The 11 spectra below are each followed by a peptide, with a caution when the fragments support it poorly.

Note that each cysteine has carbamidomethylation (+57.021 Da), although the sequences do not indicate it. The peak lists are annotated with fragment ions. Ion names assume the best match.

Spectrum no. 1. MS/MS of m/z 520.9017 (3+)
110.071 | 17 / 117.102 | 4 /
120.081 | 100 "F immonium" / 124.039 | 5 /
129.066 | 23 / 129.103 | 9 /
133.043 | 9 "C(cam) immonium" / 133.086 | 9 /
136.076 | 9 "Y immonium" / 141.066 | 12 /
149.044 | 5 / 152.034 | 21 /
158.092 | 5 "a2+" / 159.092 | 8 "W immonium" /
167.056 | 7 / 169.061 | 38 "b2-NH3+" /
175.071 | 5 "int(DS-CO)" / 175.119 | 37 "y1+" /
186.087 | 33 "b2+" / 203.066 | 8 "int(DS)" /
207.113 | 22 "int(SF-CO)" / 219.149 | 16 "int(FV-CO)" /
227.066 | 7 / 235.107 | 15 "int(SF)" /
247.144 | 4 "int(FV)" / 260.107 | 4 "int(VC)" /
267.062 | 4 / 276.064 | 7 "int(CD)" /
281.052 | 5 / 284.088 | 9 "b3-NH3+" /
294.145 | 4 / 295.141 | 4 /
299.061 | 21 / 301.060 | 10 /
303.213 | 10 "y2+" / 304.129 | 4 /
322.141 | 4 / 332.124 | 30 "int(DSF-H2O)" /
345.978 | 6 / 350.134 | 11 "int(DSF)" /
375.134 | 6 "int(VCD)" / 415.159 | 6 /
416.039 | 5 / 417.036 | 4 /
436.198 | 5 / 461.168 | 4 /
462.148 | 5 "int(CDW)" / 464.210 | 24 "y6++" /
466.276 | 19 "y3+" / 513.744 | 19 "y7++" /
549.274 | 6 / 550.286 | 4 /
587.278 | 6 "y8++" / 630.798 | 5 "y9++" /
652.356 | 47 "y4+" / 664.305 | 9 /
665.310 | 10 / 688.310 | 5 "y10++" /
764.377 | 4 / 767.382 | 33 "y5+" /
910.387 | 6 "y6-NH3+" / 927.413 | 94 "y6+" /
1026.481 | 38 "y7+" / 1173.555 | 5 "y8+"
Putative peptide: GQDSFVCDWYKR
Match probability: 99%
Precursor error: +0.4 ppm
Precursor neutral mass: 1559.683 Da

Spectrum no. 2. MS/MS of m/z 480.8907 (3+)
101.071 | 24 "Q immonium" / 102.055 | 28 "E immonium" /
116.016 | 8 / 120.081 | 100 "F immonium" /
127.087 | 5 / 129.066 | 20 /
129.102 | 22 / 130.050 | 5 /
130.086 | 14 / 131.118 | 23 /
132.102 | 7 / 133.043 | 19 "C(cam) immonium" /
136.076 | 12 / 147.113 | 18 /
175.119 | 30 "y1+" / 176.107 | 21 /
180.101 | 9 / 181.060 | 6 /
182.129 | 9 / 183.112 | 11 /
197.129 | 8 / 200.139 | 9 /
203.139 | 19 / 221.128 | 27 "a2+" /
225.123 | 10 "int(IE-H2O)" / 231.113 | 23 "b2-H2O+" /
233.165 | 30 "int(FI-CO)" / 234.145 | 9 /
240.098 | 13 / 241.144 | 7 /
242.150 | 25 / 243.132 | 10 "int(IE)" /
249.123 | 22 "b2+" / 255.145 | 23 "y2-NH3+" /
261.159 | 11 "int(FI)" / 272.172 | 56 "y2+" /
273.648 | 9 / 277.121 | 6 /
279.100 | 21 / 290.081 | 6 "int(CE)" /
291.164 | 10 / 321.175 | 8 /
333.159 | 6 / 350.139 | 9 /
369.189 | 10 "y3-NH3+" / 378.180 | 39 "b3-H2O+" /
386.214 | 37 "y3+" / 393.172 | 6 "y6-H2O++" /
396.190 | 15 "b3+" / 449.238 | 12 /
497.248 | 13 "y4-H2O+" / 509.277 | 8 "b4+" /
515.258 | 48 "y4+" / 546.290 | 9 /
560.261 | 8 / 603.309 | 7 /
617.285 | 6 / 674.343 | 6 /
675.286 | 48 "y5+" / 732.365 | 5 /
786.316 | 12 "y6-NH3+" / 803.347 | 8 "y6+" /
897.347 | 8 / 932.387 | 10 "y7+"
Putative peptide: FTFIEQCENPR
Match probability: 99%
Precursor error: -0.1 ppm
Precursor neutral mass: 1439.650 Da

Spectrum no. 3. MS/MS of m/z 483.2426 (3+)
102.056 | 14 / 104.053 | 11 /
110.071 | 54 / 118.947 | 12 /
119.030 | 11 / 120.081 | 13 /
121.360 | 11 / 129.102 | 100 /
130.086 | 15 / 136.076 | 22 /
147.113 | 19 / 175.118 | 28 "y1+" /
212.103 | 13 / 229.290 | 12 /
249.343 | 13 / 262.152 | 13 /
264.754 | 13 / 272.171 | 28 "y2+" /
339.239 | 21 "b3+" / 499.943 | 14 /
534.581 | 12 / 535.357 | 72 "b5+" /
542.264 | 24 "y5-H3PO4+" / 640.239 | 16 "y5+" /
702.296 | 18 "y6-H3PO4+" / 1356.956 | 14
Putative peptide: KPIPVICSNS(ph)PR
Match probability: 80%
Other candidates: KPIPVICS(ph)NSPR - 20%
The site of the modification is ambiguous.
Precursor neutral mass: 1446.706 Da

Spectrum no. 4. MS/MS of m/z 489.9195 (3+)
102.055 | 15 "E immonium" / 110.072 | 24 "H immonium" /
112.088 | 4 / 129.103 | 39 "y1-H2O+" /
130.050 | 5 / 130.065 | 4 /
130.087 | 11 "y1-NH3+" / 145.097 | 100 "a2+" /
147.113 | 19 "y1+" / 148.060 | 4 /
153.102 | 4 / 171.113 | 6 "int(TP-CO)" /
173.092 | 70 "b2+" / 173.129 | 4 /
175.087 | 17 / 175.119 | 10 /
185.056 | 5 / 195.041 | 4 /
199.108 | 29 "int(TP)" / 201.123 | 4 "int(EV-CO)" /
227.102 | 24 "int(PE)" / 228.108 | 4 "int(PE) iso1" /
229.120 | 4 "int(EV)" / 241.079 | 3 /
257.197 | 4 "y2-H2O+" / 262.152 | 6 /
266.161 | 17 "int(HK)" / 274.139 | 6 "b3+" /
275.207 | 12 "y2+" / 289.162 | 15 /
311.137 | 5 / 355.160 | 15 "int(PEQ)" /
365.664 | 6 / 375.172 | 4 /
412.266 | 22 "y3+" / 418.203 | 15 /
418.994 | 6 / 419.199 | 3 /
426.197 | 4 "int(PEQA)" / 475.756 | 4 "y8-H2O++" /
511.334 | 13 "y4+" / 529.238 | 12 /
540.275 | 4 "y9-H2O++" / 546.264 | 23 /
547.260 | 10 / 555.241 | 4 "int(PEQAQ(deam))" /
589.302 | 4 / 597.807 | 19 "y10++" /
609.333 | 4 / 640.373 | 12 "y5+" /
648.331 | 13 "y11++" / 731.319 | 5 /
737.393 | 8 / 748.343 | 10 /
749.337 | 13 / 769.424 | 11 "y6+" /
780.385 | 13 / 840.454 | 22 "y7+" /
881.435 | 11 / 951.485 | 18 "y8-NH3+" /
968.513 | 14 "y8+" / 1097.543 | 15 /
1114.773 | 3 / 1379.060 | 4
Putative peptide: TATPEQAQ(deam)EVHKK
Match probability: 99%
Precursor error: +0.1 ppm
Precursor neutral mass: 1466.737 Da

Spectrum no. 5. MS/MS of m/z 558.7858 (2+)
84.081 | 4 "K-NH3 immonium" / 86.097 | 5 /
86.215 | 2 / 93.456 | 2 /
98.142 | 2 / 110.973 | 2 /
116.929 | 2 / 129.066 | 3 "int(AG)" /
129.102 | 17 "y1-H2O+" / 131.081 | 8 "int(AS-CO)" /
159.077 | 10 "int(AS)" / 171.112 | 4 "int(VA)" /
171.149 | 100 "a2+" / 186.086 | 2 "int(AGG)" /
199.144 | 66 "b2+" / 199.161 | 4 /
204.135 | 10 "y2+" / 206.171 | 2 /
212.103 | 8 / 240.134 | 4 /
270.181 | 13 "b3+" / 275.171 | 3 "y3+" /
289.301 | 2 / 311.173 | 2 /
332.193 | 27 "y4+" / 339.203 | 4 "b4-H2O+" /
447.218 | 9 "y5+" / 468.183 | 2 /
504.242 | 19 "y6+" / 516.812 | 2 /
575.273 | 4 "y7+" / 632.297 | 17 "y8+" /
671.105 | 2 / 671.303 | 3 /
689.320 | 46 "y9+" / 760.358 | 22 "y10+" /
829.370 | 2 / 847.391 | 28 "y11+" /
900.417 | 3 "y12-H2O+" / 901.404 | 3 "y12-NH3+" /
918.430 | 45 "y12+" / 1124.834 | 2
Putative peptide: VVASAGGAGN(deam)GAGK
Match probability: 99%
Precursor error: -0.0 ppm
Precursor neutral mass: 1115.557 Da

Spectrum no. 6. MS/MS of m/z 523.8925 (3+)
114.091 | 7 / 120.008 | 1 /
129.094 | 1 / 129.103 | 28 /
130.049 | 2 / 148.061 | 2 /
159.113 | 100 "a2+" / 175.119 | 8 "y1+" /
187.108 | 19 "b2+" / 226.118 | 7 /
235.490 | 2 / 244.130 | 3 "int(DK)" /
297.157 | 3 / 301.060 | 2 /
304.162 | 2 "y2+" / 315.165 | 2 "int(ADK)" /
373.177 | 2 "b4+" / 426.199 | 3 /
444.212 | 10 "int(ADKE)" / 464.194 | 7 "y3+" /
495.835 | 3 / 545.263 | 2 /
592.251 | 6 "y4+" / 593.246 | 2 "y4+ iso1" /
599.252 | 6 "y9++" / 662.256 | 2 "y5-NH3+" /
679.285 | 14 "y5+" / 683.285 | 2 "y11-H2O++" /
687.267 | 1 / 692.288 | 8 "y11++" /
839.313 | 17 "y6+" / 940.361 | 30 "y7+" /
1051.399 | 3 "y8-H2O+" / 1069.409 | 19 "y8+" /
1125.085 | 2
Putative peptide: SVADKETCSQCER
Match probability: 99%
Precursor error: -0.1 ppm
Precursor neutral mass: 1568.656 Da

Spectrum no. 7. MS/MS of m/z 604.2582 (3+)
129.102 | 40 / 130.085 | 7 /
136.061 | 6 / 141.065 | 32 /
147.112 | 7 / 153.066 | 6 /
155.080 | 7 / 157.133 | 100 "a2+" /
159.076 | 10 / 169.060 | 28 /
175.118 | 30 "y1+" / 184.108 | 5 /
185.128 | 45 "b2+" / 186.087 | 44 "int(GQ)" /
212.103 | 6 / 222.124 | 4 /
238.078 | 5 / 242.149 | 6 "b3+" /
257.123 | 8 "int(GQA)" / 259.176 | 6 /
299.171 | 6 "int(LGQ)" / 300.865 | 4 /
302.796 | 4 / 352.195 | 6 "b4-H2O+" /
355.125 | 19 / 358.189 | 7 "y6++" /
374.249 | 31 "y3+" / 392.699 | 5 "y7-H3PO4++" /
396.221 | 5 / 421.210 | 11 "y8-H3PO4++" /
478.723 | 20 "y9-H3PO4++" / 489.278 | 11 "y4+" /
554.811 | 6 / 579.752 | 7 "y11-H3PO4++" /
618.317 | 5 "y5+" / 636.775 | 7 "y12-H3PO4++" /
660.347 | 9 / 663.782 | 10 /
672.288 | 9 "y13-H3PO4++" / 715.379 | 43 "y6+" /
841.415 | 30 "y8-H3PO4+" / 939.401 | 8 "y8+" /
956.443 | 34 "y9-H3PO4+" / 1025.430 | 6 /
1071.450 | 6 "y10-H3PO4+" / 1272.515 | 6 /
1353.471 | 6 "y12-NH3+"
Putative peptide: ALGQANSDN(deam)GS(ph)PEDAKR
Match probability: 99%
Precursor error: -0.2 ppm
Precursor neutral mass: 1809.753 Da

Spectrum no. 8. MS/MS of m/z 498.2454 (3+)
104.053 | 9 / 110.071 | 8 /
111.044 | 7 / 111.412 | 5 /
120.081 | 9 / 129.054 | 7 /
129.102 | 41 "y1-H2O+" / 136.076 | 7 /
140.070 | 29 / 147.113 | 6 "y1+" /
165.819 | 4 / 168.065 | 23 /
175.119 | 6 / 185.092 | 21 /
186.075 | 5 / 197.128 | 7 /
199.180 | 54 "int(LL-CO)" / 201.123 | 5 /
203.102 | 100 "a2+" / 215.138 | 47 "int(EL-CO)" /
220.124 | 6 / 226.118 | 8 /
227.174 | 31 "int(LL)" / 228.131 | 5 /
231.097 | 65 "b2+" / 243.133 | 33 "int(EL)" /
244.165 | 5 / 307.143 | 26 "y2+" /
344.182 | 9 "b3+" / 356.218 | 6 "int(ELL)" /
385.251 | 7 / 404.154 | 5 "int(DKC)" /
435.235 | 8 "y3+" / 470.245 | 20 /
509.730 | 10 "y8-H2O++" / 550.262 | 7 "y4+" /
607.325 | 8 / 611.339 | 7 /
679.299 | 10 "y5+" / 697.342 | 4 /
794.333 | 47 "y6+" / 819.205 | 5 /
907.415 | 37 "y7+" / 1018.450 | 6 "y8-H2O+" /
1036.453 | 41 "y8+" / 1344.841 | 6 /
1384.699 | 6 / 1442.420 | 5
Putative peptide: TELLEIDEDKCK
Match probability: 99%
Precursor error: +1.1 ppm
Precursor neutral mass: 1491.714 Da

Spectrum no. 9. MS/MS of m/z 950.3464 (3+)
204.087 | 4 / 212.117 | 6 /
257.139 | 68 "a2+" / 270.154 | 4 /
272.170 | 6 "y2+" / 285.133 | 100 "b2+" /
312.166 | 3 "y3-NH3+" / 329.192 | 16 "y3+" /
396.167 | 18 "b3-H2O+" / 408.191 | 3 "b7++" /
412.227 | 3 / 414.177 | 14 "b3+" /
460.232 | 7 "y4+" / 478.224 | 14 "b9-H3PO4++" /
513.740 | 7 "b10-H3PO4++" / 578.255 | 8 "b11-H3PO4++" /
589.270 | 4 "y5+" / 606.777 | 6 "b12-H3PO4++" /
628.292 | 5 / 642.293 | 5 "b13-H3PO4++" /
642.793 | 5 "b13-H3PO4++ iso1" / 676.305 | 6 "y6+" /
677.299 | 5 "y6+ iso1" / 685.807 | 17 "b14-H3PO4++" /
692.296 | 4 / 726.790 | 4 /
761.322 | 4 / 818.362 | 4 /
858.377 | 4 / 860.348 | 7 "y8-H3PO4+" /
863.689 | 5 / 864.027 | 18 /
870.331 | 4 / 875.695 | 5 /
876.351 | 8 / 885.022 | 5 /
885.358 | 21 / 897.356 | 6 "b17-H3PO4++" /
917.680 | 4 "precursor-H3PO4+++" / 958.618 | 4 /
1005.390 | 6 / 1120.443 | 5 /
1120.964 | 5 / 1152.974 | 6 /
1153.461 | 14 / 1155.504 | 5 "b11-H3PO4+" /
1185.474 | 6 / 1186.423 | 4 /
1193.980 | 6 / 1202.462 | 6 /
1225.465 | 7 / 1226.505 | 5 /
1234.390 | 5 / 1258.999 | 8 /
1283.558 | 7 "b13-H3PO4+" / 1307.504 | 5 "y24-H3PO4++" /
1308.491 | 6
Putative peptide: HFESTGRAS(ph)AEGASM(ox)M(ox)EDS(ph)SEMGPR
Match probability: 45%
Other candidates: HFESTGRAS(ph)AEGASM(ox)MEDS(ph)SEM(ox)GPR - 15%; HFES(ph)TGRASAEGASM(ox)M(ox)EDS(ph)SEMGPR - 15%; HFESTGRAS(ph)AEGASMM(ox)EDS(ph)SEM(ox)GPR - 10%
The site of the modification is ambiguous.
Precursor neutral mass: 2848.017 Da

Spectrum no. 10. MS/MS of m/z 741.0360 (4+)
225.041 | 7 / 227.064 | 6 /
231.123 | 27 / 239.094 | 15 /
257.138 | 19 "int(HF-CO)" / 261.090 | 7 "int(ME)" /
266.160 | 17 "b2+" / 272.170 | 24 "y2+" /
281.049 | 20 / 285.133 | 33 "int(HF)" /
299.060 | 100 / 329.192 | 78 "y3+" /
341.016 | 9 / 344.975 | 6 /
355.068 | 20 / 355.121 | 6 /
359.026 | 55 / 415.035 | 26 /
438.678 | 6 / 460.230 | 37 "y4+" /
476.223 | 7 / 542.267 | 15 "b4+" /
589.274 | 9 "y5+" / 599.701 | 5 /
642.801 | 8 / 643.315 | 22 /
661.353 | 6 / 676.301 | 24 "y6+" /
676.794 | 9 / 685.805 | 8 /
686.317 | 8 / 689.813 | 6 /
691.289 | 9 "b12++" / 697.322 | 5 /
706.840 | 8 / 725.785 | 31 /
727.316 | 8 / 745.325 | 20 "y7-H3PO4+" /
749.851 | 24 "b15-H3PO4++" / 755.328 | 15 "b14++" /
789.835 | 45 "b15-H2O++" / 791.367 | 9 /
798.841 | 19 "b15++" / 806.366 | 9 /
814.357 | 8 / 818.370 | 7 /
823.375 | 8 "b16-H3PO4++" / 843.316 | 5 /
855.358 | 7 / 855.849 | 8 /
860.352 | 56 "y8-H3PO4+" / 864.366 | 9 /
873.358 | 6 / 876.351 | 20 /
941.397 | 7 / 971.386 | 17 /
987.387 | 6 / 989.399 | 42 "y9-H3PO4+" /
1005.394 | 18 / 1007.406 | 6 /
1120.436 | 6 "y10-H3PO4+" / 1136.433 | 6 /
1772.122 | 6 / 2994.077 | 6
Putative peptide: KHFESTGRAS(ph)AEGASM(ox)MEDS(ph)SEMGPR
Match probability: 45%
Other candidates: KHFES(ph)TGRASAEGASM(ox)MEDS(ph)SEMGPR - 25%; KHFES(ph)TGRASAEGASMM(ox)EDS(ph)SEMGPR - 10%; KHFEST(ph)GRASAEGASM(ox)MEDS(ph)SEMGPR - 10%
The site of the modification is ambiguous.
Precursor neutral mass: 2960.115 Da

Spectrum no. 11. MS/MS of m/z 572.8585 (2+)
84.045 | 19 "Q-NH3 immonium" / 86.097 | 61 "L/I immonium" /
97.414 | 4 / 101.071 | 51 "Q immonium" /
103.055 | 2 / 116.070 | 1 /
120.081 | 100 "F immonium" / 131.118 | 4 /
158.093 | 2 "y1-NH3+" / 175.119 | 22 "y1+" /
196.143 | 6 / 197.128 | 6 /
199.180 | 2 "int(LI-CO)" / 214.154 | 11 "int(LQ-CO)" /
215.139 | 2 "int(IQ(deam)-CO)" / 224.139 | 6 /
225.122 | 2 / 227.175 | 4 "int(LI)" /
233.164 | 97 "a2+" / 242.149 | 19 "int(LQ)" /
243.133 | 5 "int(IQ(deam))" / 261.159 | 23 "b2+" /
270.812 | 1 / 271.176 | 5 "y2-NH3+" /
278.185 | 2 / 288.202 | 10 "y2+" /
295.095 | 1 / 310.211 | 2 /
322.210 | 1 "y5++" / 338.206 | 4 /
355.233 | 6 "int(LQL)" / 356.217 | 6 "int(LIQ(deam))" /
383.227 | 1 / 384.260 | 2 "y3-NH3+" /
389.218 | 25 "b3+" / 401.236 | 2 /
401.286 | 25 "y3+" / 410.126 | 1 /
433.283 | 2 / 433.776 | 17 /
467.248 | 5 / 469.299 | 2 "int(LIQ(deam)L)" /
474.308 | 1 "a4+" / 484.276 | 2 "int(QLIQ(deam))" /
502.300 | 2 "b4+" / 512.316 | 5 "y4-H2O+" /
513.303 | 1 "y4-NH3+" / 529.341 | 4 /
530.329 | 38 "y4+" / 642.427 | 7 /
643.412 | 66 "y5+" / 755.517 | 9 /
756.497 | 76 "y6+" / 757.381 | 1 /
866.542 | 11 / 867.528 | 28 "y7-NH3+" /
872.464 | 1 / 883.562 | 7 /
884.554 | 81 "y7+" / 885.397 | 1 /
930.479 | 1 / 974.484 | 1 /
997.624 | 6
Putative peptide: FLQLIQ(deam)LLR
Match probability: 99%
Precursor error: +0.8 ppm
Precursor neutral mass: 1143.702 Da

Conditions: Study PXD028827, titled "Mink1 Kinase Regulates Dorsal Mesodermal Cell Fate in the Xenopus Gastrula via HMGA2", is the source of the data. The sample derives from Xenopus tropicalis. The mass spectrometer was LTQ Orbitrap Elite.